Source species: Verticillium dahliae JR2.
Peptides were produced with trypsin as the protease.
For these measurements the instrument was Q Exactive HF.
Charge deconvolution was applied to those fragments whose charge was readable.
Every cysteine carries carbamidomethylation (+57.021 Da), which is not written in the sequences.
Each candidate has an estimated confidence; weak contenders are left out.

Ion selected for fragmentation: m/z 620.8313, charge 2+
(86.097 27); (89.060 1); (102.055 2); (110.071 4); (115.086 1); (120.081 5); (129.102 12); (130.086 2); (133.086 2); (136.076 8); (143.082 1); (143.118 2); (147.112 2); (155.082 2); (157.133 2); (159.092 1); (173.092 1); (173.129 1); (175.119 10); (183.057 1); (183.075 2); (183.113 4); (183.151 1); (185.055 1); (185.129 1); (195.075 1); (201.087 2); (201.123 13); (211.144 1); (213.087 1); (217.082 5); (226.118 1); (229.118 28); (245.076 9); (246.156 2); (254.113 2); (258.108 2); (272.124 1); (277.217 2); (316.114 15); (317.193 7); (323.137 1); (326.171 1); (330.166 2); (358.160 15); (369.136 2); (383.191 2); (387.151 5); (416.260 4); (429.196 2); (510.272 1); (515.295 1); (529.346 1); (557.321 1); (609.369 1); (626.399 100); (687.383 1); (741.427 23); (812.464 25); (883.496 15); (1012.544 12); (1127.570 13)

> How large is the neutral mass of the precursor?
1239.648 Da. Working: subtract the proton mass 1.00728 from the m/z, then multiply by 2.

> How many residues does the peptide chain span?
12 residues.

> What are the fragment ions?
86.10: L/I immonium
102.06: E immonium
115.09: AA-CO internal
143.08: AA internal
173.09: EA-CO internal
175.12: y1
183.08: EA-H2O internal
183.15: PL-CO internal
201.09: EA internal
201.12: a2
211.14: PL internal
213.09: DP internal
217.08: DE-CO internal
229.12: b2
245.08: DE internal
246.16: y2
254.11: EAA-H2O internal
258.11: AAD internal
272.12: EAA internal
316.11: DEA internal
317.19: y3
326.17: DPL internal
330.17: a3
358.16: b3
387.15: DEAA internal
416.26: y4
429.20: b4
529.35: y5
609.37: y6-NH3
626.40: y6
741.43: y7
812.46: y8
883.50: y9
1012.54: y10
1127.57: y11

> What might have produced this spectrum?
{"IDEAADPLVAAR": "99%"}

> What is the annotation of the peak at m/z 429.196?
m/z 429.196 represents b4, namely the first 4 residues (IDEA), charge 1+.

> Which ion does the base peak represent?
m/z 626.399 is y6: the last 6 residues (PLVAAR), charge 1+.

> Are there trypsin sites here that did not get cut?
None were missed.

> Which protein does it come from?
CREG-like beta-barrel domain-containing protein (BJF96_g3752, A0A444S400), residues 243 to 254.